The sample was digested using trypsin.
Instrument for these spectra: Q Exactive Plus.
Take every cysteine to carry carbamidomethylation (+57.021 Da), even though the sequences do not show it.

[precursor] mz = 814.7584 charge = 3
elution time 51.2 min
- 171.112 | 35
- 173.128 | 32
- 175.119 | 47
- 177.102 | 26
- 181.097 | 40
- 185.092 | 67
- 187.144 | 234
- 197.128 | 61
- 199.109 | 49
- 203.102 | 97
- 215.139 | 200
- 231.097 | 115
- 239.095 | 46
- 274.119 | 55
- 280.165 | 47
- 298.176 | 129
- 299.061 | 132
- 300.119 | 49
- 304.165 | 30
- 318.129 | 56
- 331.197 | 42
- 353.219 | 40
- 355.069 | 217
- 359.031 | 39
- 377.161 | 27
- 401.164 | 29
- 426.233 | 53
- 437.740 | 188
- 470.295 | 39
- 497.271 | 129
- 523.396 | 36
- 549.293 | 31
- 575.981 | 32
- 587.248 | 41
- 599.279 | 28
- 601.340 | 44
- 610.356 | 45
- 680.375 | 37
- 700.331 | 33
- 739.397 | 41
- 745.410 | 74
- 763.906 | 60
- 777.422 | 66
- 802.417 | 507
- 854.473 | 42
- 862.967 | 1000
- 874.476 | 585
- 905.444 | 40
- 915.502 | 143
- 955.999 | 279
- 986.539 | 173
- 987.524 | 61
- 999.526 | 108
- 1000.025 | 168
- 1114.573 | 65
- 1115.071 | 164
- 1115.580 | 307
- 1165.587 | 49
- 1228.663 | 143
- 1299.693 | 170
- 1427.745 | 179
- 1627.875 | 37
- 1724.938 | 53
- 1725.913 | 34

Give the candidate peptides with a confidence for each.
ITTESWPTVQAIEALGGSGGRPSK
Certainty: very high, 99%
Alternatives: none in contention

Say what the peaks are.
y3	331.197
y6	601.340
y9	802.417
y10	915.502
y11	986.539
y12	1115.580
y13	1228.663
y14	1299.693
y15	1427.745
y17	1627.875
y18	1724.938
y18^2	862.967
y19^2	955.999
y20^2	999.526
y22^2	1114.573
b2	215.139
y12-H2O^2	549.293
b2-H2O	197.128
b3-H2O	298.176
b6-H2O	700.331
a2	187.144
internal LG	171.112
internal PT-H2O	181.097
internal PS	185.092
internal PT	199.109
internal TT	203.102
internal TE	231.097
internal SW	274.119
internal TES-H2O	300.119
internal TES	318.129
internal PTVQ	426.233
internal PTVQA	497.271
internal PTVQAI	610.356
y20^2 isotope	1000.025
y22^2 isotope	1115.071